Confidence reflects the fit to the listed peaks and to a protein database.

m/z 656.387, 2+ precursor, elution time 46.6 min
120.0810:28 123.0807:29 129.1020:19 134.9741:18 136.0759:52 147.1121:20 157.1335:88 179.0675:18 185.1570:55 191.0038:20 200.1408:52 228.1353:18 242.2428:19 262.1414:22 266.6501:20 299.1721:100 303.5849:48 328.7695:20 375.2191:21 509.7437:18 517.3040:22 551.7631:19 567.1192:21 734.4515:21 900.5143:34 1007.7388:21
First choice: AINILQAAAALDK
Confidence in the match: near certain
Modified residues: none; Calculated monoisotopic mass: 1310.7558 Da; Cleavages seen: 6 of 12; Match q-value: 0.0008; Protein's organism: Pyrococcus furiosus; Observed mass: 1310.759 Da; Order not fixed by the main ion series: A1-N3, L5-A8
Fragment ions: b(3) at 299.1721, a(2) at 157.1335, y(9) at 900.5143, y(2) at 262.1414, y(5) at 517.3040, y(3) at 375.2191, y(1) at 147.1121, y(1)-18 at 129.1020

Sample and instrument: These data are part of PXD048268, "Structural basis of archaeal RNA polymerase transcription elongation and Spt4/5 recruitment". Taxon: Pyrococcus furiosus. Recorded for this sample: material: His-tag affinity eluate from cell lysate; genotype: His-tagged rpoD (RNA polymerase subunit D); treatment: pulldown bait: His-tagged RNA polymerase; time: 12 hours growth; medium: half-strength SME with yeast extract, peptone, pyruvate; setting: 95 °C, anaerobic. Digestion was done with trypsin. The mass spectrometer used for acquisition was Q Exactive HF.